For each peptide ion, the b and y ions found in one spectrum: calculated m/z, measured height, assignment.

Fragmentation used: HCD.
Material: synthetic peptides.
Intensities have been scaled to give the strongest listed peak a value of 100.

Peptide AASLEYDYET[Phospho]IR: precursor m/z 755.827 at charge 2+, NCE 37
143.081 68 b2+
175.119 84 y1+
230.114 100 b3+
288.203 91 y2+
343.198 7 b4+
469.217 7 y3+
472.240 5 b5+
598.260 3 y4+
761.323 31 y5+
876.350 21 y6+
1039.413 29 y7+
1168.456 11 y8+
1281.540 3 y9+

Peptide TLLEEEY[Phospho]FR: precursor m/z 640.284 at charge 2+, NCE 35
175.119 18 y1+
215.139 100 b2+
322.187 9 y2+
328.223 7 b3+
457.266 2 b4+
565.217 25 y3+
694.260 32 y4+
823.302 27 y5+
952.345 37 y6+
1065.429 91 y7+
1178.513 2 y8+

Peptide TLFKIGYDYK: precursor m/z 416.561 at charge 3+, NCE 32
147.113 34 y1+
215.139 15 b2+
310.176 92 y2+
425.203 19 y3+
443.737 14 y7++
517.271 8 y8++
573.813 3 y9++
588.266 9 y4+
645.288 75 y5+
758.372 100 y6+
886.467 23 y7+
1033.535 3 y8+

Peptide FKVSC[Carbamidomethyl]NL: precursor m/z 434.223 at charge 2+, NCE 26
132.102 89 y1+
246.145 31 y2+
276.171 81 b2+
368.676 37 b6++
375.239 49 b3+
406.175 28 y3+
462.271 26 b4+
622.302 55 b5+
720.371 38 y6+
736.345 100 b6+

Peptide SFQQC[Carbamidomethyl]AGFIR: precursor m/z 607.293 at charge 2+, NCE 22
175.119 16 y1+
235.108 31 b2+
288.203 17 y2+
362.184 3 y6++
363.166 23 b3+
426.213 3 y7++
435.271 9 y3+
490.243 100 y8++
491.225 13 b4+
492.293 36 y4+
563.330 30 y5+
563.777 12 y9++
651.255 9 b5+
722.293 6 b6+
723.361 49 y6+
779.314 3 b7+
851.419 65 y7+
926.383 4 b8+
979.478 33 y8+
1039.467 4 b9+

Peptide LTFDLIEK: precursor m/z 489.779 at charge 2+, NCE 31
147.113 42 y1+
215.139 100 b2+
276.155 52 y2+
382.713 4 y6++
389.239 68 y3+
477.234 15 b4+
502.324 81 y4+
590.318 7 b5+
617.350 21 y5+
764.419 68 y6+
865.467 43 y7+

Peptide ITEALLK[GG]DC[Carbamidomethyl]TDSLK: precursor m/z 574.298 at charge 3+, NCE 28
147.113 18 y1+
215.139 51 b2+
260.197 4 y2+
344.182 3 b3+
347.229 17 y3+
415.219 33 b4+
462.256 9 y4+
528.303 17 b5+
540.753 42 y8++
563.304 18 y5+
597.295 62 y9++
641.387 3 b6+
653.837 49 y10++
689.356 47 y11++
723.334 26 y6+
753.877 56 y12++
804.401 90 y13++
838.361 100 y7+
1080.499 67 y8+
1193.583 35 y9+
1306.667 7 y10+
1377.704 4 y11+

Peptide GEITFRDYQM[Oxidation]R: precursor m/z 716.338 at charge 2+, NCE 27
175.119 31 y1+
187.071 14 b2+
300.155 11 b3+
322.154 3 y2+
401.203 14 b4+
516.240 3 y7++
613.276 57 y4+
623.306 100 y9++
629.282 2 b10++
704.373 12 b6+
728.303 12 y5+
819.400 99 b7+
982.463 6 b8+
1110.521 18 b9+
1257.557 8 b10+

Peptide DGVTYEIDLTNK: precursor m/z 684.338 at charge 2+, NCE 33
147.113 10 y1+
173.056 28 b2+
261.156 38 y2+
272.124 50 b3+
362.203 55 y3+
373.172 37 b4+
475.287 45 y4+
498.256 3 y8++
590.314 57 y5+
665.278 4 b6+
703.398 68 y6+
832.441 99 y7+
995.504 81 y8+
1096.552 100 y9+
1195.620 2 y10+

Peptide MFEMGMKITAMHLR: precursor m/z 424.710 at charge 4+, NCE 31
175.119 24 y1+
213.135 19 y3++
278.655 11 y4++
279.116 5 b2+
288.203 27 y2+
314.173 8 y5++
323.860 2 y8+++
364.697 16 y6++
367.540 1 y9+++
386.548 6 y10+++
408.159 3 b3+
421.239 8 y7++
425.262 77 y3+
473.242 2 y12+++
485.287 29 y8++
522.265 4 y13+++
550.807 6 y9++
556.302 36 y4+
579.318 35 y10++
596.221 2 b5+
627.340 43 y5+
644.838 61 y11++
709.359 24 y12++
728.387 100 y6+
841.471 56 y7+
969.566 12 y8+
1100.607 1 y9+
1157.628 3 y10+

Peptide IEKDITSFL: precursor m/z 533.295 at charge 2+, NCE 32
132.102 100 y1+
243.134 29 b2+
279.170 96 y2+
300.174 2 b5++
366.202 6 y3+
394.213 9 b7++
467.250 6 y4+
486.256 46 b4+
599.340 25 b5+
700.388 12 b6+
787.420 59 b7+
823.456 44 y7+
934.488 26 b8+
952.499 27 y8+

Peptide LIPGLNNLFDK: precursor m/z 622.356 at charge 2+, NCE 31
147.113 5 y1+
227.175 6 b2+
262.140 5 y2+
409.208 5 y3+
509.272 100 y9++
522.292 2 y4+
636.335 3 y5+
750.378 7 y6+
863.462 5 y7+
920.484 20 y8+
1017.536 30 y9+

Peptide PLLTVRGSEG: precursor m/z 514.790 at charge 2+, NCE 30
211.144 60 b2+
324.228 10 b3+
412.753 2 b8++
425.276 2 b4+
477.274 5 b9++
505.237 4 y5+
604.305 9 y6+
705.353 46 y7+
818.437 100 y8+
824.499 2 b8+
931.521 30 y9+

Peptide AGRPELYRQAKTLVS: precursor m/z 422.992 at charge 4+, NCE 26
106.050 54 y1+
129.066 2 b2+
205.118 6 y2+
256.135 2 b5++
285.167 5 b3+
393.568 1 y10+++
419.250 2 y4+
424.239 2 b11+++
457.921 8 b12+++
468.933 2 y12+++
472.259 7 b8++
495.616 78 b13+++
511.262 10 b5+
520.967 6 y13+++
528.639 14 b14+++
533.306 11 y9++
536.288 5 b9++
539.974 100 y14+++
571.807 14 b10++
589.848 6 y10++
624.346 2 b6+
635.854 55 b11++
654.370 2 y11++
686.378 13 b12++
702.896 2 y12++
742.920 12 b13++
746.441 2 y7+